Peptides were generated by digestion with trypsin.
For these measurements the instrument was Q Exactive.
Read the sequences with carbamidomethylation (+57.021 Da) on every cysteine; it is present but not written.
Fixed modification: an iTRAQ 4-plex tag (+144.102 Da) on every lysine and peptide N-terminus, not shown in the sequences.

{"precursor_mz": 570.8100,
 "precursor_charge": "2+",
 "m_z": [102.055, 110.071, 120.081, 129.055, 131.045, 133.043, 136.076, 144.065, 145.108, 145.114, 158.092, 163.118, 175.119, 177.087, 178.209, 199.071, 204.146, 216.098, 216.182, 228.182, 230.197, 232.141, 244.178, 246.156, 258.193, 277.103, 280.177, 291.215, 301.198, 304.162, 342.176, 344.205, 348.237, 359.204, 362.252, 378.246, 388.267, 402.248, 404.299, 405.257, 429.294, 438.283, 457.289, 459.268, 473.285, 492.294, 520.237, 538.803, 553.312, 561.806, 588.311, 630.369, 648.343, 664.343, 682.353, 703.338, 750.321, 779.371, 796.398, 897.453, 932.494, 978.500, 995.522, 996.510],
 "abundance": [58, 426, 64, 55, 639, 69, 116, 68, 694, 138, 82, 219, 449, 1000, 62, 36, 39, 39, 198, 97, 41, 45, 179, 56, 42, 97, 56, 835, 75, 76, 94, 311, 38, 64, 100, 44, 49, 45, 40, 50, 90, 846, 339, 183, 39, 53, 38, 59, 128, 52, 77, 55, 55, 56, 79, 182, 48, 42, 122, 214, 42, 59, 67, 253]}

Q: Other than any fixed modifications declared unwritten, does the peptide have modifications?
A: None to report.

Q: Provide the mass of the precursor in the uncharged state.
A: (m/z − 1.00728) × 2 = 1139.605 Da.

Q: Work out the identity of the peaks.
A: 102.055 [imm. E], 120.081 [imm. F], 145.108 [whole tag], 216.182 [a(1)], 244.178 [b(1)], 291.215 [y(1)], 438.283 [y(2)], 459.268 [b(3)], 553.312 [y(3)], 561.806 [prec-H2O^2], 588.311 [b(4)], 664.343 [y(4)-H2O], 682.353 [y(4)], 703.338 [b(5)], 779.371 [y(5)-NH3], 796.398 [y(5)]

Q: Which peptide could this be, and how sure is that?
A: VTNEDFK (prob. 99%)

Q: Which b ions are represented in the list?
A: b1, b3, b4 and b5.

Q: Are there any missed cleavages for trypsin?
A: There are none.

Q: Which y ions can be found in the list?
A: y1, y2, y3, y4 and y5.